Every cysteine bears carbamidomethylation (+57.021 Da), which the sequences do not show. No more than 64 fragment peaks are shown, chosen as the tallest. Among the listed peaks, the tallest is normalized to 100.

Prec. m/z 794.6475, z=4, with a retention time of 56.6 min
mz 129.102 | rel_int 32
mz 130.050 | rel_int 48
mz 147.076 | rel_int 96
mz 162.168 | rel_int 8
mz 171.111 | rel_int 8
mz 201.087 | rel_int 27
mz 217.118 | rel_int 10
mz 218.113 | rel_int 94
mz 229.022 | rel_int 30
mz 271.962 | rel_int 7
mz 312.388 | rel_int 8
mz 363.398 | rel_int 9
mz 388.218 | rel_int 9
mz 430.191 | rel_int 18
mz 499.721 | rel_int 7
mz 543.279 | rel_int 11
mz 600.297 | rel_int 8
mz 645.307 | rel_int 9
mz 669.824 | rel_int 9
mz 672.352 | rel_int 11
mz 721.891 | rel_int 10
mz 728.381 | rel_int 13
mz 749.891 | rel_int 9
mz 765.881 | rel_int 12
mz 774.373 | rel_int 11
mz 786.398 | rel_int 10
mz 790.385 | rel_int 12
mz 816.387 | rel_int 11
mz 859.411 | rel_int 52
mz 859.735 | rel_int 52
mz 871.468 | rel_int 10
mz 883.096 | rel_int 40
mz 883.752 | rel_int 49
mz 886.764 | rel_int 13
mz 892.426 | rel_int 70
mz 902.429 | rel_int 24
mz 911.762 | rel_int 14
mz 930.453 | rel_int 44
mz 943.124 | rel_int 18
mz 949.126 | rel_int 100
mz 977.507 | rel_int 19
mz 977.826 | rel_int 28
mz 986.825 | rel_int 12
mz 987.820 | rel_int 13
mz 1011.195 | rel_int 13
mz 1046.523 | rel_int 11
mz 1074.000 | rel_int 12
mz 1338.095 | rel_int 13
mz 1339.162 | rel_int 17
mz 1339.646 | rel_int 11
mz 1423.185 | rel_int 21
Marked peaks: y1 +Q 147.076, y2 +A 218.113, y4 +GI 388.218, b4 430.191, b5 +L 543.279, b6 +G 600.297, b7 +K 728.381, b15^2 765.881, b16^2 +T 816.387, b18^2 +GN(+0.98) 902.429, b26^3 859.411, b27^3 +V 892.426, b29^2 +IG 1423.185, b29^3 949.126, b30^3 +I 986.825, y1-17 130.050, y2-17 201.087, p-17^4 790.385, int LG 171.111
Putative IDs:
* KADDLGKGGNEESTKTGN(+0.98)AGSRLACGVIGIAQ	weak
* KADDLGKGGN(+0.98)EESTKTGNAGSRLACGVIGIAQ	very weak
Localization is not certain.

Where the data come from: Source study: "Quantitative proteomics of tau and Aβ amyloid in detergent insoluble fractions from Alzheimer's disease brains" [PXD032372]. Species: Homo sapiens. Recorded for this sample: material: frontal cortex; clinical group: Alzheimer's disease. Enzyme: Lys-N. The instrument was Orbitrap Eclipse, and the fragmentation method was HCD.